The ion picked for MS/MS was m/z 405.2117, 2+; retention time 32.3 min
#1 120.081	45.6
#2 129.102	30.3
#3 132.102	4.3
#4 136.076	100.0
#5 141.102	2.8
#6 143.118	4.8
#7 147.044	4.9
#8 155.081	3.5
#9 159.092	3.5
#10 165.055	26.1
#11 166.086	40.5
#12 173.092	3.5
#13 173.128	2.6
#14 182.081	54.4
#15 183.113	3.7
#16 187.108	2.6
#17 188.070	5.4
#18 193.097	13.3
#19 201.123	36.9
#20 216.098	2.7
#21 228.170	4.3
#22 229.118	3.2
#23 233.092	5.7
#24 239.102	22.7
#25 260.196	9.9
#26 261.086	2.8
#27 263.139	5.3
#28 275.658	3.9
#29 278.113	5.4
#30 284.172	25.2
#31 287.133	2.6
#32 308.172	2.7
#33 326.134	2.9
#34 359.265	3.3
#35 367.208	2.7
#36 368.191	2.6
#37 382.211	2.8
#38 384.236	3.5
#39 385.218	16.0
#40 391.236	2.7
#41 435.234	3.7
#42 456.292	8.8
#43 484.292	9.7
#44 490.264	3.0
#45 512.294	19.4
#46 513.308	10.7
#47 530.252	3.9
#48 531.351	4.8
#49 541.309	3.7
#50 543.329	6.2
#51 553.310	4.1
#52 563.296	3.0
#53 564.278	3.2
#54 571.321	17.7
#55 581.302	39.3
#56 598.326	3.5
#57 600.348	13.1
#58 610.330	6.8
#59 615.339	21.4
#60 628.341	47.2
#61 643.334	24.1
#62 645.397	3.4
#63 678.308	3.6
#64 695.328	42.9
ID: DLRVSGY
Confidence in the match: near certain, 99%
Mods: none
Intensity explained: 48%
Backbone bonds with an ion: 5 of 6
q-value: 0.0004
From protein: Zinc transporter SLC39A7 (SLC39A7, Q92504)
Peak annotations:
#1 120.081	45.6 (?)
#2 129.102	30.3 (?)
#3 132.102	4.3 (?)
#4 136.076	100.0 (Y immonium)
#5 141.102	2.8 (?)
#6 143.118	4.8 (?)
#7 147.044	4.9 (?)
#8 155.081	3.5 (?)
#9 159.092	3.5 (?)
#10 165.055	26.1 (?)
#11 166.086	40.5 (?)
#12 173.092	3.5 (?)
#13 173.128	2.6 (?)
#14 182.081	54.4 (y1)
#15 183.113	3.7 (?)
#16 187.108	2.6 (VS internal)
#17 188.070	5.4 (?)
#18 193.097	13.3 (?)
#19 201.123	36.9 (a2)
#20 216.098	2.7 (?)
#21 228.170	4.3 (?)
#22 229.118	3.2 (b2)
#23 233.092	5.7 (?)
#24 239.102	22.7 (y2)
#25 260.196	9.9 (?)
#26 261.086	2.8 (?)
#27 263.139	5.3 (?)
#28 275.658	3.9 (?)
#29 278.113	5.4 (?)
#30 284.172	25.2 (?)
#31 287.133	2.6 (?)
#32 308.172	2.7 (?)
#33 326.134	2.9 (y3)
#34 359.265	3.3 (?)
#35 367.208	2.7 (b3-H2O)
#36 368.191	2.6 (b3-NH3)
#37 382.211	2.8 (?)
#38 384.236	3.5 (?)
#39 385.218	16.0 (b3)
#40 391.236	2.7 (?)
#41 435.234	3.7 (?)
#42 456.292	8.8 (a4)
#43 484.292	9.7 (b4)
#44 490.264	3.0 (?)
#45 512.294	19.4 (?)
#46 513.308	10.7 (?)
#47 530.252	3.9 (?)
#48 531.351	4.8 (?)
#49 541.309	3.7 (?)
#50 543.329	6.2 (?)
#51 553.310	4.1 (b5-H2O)
#52 563.296	3.0 (y5-H2O)
#53 564.278	3.2 (y5-NH3)
#54 571.321	17.7 (b5)
#55 581.302	39.3 (y5)
#56 598.326	3.5 (?)
#57 600.348	13.1 (a6)
#58 610.330	6.8 (b6-H2O)
#59 615.339	21.4 (?)
#60 628.341	47.2 (b6)
#61 643.334	24.1 (?)
#62 645.397	3.4 (?)
#63 678.308	3.6 (?)
#64 695.328	42.9 (?)

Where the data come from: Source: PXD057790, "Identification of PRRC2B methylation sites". Sample: Homo sapiens. Sample conditions: strain: HEK 293T; extract: chymotrypsin digest. Enzymatic digestion was performed using chymotrypsin. For these measurements the instrument was Q Exactive and fragmentation was done by HCD.